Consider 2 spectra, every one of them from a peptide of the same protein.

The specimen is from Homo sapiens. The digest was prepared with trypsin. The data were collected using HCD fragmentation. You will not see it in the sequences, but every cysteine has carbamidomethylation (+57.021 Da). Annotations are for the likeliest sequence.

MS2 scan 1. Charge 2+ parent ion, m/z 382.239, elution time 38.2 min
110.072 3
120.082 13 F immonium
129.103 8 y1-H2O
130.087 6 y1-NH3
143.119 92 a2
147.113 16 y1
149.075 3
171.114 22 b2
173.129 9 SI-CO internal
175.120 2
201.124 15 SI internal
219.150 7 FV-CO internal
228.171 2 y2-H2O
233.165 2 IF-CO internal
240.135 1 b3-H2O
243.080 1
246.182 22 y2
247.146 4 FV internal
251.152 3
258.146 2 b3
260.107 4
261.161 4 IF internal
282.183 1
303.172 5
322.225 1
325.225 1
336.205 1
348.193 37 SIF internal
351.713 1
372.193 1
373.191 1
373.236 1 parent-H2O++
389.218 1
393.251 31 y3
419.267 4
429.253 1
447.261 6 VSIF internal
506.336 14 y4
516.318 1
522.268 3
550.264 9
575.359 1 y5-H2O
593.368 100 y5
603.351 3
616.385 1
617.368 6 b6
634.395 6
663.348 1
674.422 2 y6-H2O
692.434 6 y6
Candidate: AVSIFVK
Assignment confidence: very strong

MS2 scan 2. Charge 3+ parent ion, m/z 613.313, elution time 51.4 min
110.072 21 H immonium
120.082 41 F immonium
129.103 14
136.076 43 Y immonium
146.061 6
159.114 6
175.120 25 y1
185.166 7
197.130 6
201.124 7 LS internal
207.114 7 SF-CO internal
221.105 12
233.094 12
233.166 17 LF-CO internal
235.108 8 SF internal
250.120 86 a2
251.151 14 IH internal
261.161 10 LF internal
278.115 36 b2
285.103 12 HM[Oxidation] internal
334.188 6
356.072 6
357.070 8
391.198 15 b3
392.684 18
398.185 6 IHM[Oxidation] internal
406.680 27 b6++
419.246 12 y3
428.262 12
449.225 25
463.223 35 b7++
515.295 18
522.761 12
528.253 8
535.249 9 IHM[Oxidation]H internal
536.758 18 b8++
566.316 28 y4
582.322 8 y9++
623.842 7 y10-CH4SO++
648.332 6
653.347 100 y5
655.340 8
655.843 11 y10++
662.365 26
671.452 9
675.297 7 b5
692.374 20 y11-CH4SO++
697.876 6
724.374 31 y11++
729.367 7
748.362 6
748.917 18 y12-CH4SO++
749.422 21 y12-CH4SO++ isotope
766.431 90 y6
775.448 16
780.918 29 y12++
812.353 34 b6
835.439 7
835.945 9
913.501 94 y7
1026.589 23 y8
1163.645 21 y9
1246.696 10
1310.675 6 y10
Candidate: NYIHM[Oxidation]HLFLSFMLR
Assignment confidence: very strong

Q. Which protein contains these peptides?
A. Parathyroid hormone/parathyroid hormone-related peptide receptor (PTH1R, Q03431).

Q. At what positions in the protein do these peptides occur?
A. NYIHMHLFLSFMLR (220-233), AVSIFVK (234-240).

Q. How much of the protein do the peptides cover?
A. They cover 21 of 593 residues (4%).